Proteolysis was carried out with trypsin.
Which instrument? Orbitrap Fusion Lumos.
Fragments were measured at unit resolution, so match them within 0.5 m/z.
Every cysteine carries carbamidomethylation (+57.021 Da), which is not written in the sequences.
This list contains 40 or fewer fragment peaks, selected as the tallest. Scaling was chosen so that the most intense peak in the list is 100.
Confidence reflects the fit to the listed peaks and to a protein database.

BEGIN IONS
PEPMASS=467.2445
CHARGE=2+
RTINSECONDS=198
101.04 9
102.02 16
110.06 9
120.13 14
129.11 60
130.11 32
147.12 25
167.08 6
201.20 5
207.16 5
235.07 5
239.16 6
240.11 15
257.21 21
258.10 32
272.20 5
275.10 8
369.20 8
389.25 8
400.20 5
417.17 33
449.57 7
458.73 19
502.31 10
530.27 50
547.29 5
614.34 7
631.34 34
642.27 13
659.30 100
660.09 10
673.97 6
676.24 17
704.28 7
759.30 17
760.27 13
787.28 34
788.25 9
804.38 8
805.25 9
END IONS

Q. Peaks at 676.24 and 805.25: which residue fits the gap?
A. The gap equals 129.01 and corresponds to glutamate (E), which has a residue mass of 129.04.

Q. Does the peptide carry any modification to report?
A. The answer is no.

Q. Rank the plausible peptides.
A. KEQCLQK - secure

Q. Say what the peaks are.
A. 147.12 -> y1; 275.10 -> y2; 676.24 -> y5; 805.25 -> y6; 258.10 -> b2; 659.30 -> b5; 787.28 -> b6; 129.11 -> y1-H2O; 240.11 -> b2-H2O; 369.20 -> b3-NH3; 642.27 -> b5-NH3; 101.04 -> a1; 759.30 -> a6

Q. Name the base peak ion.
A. The ion b5 gives the peak at m/z 659.30; it corresponds to the first 5 residues (KEQCL), charge 1+.

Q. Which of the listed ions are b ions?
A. b2, b5 and b6.

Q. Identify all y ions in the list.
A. y1, y2, y5 and y6.